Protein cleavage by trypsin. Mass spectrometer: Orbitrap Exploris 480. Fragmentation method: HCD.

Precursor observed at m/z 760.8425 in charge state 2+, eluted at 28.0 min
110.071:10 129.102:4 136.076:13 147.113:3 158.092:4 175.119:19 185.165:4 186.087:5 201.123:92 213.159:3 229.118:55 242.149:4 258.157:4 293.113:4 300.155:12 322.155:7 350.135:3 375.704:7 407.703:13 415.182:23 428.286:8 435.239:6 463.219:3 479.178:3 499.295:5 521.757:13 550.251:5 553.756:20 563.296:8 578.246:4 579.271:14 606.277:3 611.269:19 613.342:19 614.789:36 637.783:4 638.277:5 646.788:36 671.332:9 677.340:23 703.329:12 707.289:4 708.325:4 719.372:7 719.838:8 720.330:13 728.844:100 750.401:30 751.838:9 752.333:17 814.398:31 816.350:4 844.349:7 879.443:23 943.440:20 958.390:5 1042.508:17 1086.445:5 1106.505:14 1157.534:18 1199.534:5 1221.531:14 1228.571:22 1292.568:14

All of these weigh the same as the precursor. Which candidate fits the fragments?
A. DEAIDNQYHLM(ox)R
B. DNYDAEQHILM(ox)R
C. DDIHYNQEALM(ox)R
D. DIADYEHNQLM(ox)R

Option D, DIADYEHNQLM(ox)R. Matched ions (b and y): 6 for A, 6 for B, 6 for C and 24 for D.

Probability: 0.99
Peak identities:
175.12: y_1
322.16: y_2
435.24: y_3
563.30: y_4
677.34: y_5
814.40: y_6
407.70: y_6^2
943.44: y_7
1106.51: y_8
553.76: y_8^2
1221.53: y_9
611.27: y_9^2
1292.57: y_10
646.79: y_10^2
703.33: y_11^2
229.12: b_2
300.16: b_3
415.18: b_4
578.25: b_5
707.29: b_6
844.35: b_7
958.39: b_8
1086.45: b_9
1199.53: b_10
158.09: y_1-NH3
258.16: y_2-CH4SO
499.30: y_4-CH4SO
613.34: y_5-CH4SO
750.40: y_6-CH4SO
375.70: y_6-CH4SO^2
879.44: y_7-CH4SO
463.22: y_7-H2O^2
1042.51: y_8-CH4SO
521.76: y_8-CH4SO^2
1157.53: y_9-CH4SO
579.27: y_9-CH4SO^2
1228.57: y_10-CH4SO
614.79: y_10-CH4SO^2
637.78: y_10-H2O^2
638.28: y_10-NH3^2
671.33: y_11-CH4SO^2
201.12: a_2
550.25: a_5
816.35: a_7
728.84: p-CH4SO^2
751.84: p-H2O^2
752.33: p-NH3^2
242.15: internal QL
293.11: internal YE
350.14: internal ADY
479.18: internal ADYE
110.07: H immonium
136.08: Y immonium